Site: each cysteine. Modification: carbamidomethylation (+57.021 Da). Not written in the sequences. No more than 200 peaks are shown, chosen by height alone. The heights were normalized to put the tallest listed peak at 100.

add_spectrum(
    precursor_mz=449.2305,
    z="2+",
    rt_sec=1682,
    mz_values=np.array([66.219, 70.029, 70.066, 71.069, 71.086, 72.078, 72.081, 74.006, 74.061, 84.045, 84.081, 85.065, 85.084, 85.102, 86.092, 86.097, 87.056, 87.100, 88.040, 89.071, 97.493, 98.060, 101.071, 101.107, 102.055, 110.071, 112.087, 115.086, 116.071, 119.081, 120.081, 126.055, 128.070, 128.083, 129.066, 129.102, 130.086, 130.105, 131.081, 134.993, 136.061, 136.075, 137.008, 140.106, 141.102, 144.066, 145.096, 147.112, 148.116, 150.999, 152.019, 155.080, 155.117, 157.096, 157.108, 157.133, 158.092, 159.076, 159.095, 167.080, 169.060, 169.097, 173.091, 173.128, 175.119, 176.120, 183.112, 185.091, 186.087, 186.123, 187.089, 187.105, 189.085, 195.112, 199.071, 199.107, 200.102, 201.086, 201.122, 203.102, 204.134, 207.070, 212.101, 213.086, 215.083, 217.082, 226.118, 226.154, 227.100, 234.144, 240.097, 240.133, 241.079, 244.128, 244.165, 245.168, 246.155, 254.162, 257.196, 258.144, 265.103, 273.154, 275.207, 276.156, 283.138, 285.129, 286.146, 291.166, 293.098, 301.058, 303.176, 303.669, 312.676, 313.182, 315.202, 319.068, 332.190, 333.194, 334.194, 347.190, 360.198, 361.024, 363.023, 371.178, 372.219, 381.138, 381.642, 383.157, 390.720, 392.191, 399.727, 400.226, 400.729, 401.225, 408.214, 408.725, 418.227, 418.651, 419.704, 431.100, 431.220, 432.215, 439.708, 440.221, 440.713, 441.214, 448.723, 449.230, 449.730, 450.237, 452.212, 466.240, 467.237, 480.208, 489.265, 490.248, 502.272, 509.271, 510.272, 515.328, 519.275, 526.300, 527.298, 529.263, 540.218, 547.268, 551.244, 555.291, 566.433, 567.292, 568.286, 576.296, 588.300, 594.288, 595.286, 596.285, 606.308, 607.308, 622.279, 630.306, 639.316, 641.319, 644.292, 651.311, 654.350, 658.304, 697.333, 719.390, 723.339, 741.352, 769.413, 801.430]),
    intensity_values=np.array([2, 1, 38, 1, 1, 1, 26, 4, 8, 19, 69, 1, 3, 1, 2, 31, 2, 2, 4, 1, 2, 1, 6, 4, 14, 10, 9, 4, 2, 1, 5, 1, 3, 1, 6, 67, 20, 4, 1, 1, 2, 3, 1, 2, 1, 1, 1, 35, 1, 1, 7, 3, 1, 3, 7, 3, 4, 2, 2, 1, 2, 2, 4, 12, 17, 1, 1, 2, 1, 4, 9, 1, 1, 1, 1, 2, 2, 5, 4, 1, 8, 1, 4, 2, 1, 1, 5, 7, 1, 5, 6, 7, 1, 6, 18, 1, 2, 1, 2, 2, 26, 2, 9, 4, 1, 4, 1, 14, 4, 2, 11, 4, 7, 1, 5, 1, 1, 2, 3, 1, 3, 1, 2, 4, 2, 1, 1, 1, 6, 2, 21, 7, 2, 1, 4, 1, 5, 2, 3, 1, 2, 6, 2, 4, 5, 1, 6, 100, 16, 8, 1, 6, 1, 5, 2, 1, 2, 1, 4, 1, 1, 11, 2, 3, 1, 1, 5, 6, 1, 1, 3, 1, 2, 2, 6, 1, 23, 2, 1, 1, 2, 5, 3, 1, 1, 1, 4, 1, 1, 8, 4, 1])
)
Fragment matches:
- 175.119: y1 +R
- 303.176: y2 +Q
- 432.215: y3 +E
- 644.292: y5 +PD
- 741.352: y6 +P
- 371.178: y6^2+
- 254.162: b2 +RP
- 466.240: b4 +PD
- 595.286: b5 +E
- 723.339: b6 +Q
- 157.108: y1-H2O
- 158.092: y1-NH3
- 286.146: y2-NH3
- 440.221: precursor-H2O^2+
- 440.713: precursor-NH3^2+
- 449.230: precursor^2+
- 70.066: immonium P
- 84.045: immonium E-H2O
- 88.040: immonium D
- 101.071: immonium Q
- 102.055: immonium E
- 112.087: immonium R-NH3
- 71.069: immonium P 13C
- 176.120: y1 13C
- 441.214: precursor-NH3^2+ 13C
- 449.730: precursor^2+ 13C
- 596.285: b5 13C
Peptide candidates:
1. RPPDEQR: very likely, 90%
Formula: C36H60N14O13 | Mass error: +0.0 ppm | Cleavages seen: 5 of 6 | Neutral mass: 896.446 Da

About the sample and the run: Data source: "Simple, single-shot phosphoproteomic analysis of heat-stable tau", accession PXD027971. Species in the dataset: Macaca mulatta and Rattus norvegicus. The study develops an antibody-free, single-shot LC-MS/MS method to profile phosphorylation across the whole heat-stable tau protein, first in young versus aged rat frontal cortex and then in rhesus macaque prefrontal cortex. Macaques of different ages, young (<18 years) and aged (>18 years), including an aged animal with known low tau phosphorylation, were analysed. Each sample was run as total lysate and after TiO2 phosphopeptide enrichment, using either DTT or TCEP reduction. Digestion protease: trypsin. The measurements were made on Q Exactive.